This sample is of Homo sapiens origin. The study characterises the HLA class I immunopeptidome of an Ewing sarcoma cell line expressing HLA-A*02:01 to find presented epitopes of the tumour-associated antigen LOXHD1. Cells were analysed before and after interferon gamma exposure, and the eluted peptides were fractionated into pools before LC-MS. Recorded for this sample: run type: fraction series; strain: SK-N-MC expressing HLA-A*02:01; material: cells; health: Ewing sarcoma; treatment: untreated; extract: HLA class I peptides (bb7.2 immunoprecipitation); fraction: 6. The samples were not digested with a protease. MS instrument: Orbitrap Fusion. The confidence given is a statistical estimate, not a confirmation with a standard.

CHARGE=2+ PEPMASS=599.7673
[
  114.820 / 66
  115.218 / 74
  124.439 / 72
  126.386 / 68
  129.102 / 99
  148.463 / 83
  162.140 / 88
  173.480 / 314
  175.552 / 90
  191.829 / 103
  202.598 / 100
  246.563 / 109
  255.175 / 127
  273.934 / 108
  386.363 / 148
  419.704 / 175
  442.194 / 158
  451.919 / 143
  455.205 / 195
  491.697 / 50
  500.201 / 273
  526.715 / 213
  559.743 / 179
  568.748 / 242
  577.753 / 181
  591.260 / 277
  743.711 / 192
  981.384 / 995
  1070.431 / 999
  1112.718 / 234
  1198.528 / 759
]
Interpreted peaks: nothing assigned
Peptide: unassigned
Precursor neutral mass: 1197.520 Da